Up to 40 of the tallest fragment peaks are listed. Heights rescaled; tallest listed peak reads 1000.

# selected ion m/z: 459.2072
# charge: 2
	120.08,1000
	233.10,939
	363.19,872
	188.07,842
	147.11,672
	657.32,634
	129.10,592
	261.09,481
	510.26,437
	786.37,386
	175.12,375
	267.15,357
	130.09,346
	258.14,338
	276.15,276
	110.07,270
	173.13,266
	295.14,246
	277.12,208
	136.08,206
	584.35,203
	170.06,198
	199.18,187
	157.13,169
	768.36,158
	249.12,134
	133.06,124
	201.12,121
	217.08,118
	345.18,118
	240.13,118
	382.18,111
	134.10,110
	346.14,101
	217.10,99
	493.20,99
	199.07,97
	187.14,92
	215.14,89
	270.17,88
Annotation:
  147.11 y1 +K
  276.15 y2 +E
  363.19 y3 +S
  510.26 y4 +F
  657.32 y5 +F
  786.37 y6 +E
  261.09 b2 +ME
  129.10 y1-H2O
  130.09 y1-NH3
  258.14 y2-H2O
  345.18 y3-H2O
  768.36 y6-H2O
  233.10 a2
  199.07 internal SE-H2O
  217.08 internal SE
  249.12 internal EF-CO
  267.15 internal FF-CO
  277.12 internal EF
  295.14 internal FF
  382.18 internal FFS
  120.08 imm(F)
Peptide: MEFFSEK [99%]
PTMs: none
Monoisotopic mass: 916.4001 Da
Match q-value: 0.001
Observed mass: 916.400 Da

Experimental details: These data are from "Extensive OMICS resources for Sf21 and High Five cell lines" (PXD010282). Species in the dataset: Spodoptera frugiperda and Trichoplusia ni. The sample: strain: Sf21; material: cells; extract: tryptic peptides, high pH reversed-phase prefractionated; method: MaxQuant Andromeda peak list, HCD FTMS. Proteolytic enzyme: trypsin. Where isotope peaks gave a fragment's charge, it was converted to its singly charged m/z.